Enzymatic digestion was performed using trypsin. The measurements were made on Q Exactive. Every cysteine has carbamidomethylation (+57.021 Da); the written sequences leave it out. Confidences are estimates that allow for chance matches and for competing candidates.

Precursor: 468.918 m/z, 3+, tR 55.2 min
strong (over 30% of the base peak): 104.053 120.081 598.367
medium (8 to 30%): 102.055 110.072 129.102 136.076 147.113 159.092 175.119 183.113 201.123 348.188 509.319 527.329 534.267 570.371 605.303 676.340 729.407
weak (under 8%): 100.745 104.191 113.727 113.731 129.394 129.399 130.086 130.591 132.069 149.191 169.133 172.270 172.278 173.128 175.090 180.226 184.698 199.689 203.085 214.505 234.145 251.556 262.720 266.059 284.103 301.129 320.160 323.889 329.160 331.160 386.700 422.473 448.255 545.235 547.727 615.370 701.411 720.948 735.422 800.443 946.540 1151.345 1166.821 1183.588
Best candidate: RVIASAMAAWNSK
Confidence: 0.99
Competing matches: none found
Chemical formula: C61H101N19O17S | Theoretical neutral mass: 1403.7344 Da | Bonds covered: 8 of 12 | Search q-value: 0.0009 | Observed mass: 1403.732 Da
Peak identities: 104.053 (Imm-M) | 120.081 (b(2)-NH3++) | 129.102 (y(1)-H2O) | 130.086 (y(1)-NH3) | 147.113 (y(1)) | 159.092 (Imm-W) | 175.090 (int(AM-CO)) | 203.085 (int(AM)) | 234.145 (y(2)) | 301.129 (int(WN)) | 329.160 (int(AAW)) | 331.160 (y(3)-NH3) | 348.188 (y(3)) | 509.319 (b(5)-H2O) | 527.329 (b(5)) | 534.267 (y(4)) | 570.371 (a(6)) | 598.367 (b(6)) | 605.303 (y(5)) | 676.340 (y(6)) | 701.411 (a(7)) | 729.407 (b(7)) | 800.443 (b(8))